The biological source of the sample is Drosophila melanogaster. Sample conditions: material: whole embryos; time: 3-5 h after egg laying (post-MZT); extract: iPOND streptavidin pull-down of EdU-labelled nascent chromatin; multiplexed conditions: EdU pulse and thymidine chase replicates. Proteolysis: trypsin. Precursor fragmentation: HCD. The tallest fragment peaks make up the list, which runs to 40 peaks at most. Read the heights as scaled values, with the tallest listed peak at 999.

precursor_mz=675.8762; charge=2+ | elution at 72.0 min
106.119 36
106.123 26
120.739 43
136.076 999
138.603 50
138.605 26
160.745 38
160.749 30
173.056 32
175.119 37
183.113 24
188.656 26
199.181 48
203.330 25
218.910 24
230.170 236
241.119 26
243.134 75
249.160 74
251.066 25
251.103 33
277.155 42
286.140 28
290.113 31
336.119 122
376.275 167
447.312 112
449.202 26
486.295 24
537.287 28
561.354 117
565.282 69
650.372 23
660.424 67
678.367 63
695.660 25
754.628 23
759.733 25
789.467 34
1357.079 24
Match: GDYILEVNAK[+229.1629]
How sure: confident, 99%
Runners-up: none
Chemical formula: C58[13C]4H100N13[15N]O19; Theoretical neutral mass: 1349.7394 Da; Precursor mass error: -1.1 ppm; Matched intensity: 70%; Order not shown by the fragments: G1-D2
Assignments:
106.119 36 unknown
106.123 26 unknown
120.739 43 unknown
136.076 999 immonium Y
138.603 50 unknown
138.605 26 unknown
160.745 38 unknown
160.749 30 unknown
173.056 32 b(2)
175.119 37 unknown
183.113 24 unknown
188.656 26 unknown
199.181 48 unknown
203.330 25 unknown
218.910 24 unknown
230.170 236 intact tag
241.119 26 unknown
243.134 75 LE internal
249.160 74 YI-CO internal
251.066 25 unknown
251.103 33 unknown
277.155 42 YI internal
286.140 28 unknown
290.113 31 unknown
336.119 122 b(3)
376.275 167 y(1)
447.312 112 y(2)
449.202 26 b(4)
486.295 24 unknown
537.287 28 unknown
561.354 117 y(3)
565.282 69 unknown
650.372 23 unknown
660.424 67 y(4)
678.367 63 unknown
695.660 25 unknown
754.628 23 unknown
759.733 25 unknown
789.467 34 y(5)
1357.079 24 unknown